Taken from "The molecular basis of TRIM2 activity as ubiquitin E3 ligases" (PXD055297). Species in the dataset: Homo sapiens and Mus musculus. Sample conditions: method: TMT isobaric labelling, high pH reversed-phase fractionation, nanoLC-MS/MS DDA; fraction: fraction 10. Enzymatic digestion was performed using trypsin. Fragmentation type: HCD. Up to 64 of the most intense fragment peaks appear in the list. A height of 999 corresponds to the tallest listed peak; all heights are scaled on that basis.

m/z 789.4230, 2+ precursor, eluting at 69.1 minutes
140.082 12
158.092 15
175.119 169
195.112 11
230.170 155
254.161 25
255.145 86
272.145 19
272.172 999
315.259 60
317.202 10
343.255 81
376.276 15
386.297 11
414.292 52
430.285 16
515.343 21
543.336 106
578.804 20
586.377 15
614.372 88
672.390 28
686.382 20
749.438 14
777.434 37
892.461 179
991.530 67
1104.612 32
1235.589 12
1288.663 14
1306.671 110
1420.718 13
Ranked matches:
* [+229.1629]-IAEAYDVLSDPR (almost certain)
Modifications: a TMT 6/10/11-plex tag on the N-terminus; Formula: C67[13C]4H113N16[15N]O23; Error: +0.9 ppm; Share of listed intensity explained: 94%; Bond coverage: 10 of 11; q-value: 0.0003
Interpreted peaks: 158.092 y1-NH3 | 175.119 y1 | 230.170 cleaved tag | 254.161 y2-H2O | 255.145 y2-NH3 | 272.172 y2 | 315.259 a1 | 343.255 b1 | 386.297 a2 | 414.292 b2 | 515.343 a3 | 543.336 b3 | 586.377 a4 | 614.372 b4 | 686.382 y6 | 749.438 a5 | 777.434 b5 | 892.461 b6 | 991.530 b7 | 1104.612 b8 | 1235.589 y11 | 1288.663 b10-H2O | 1306.671 b10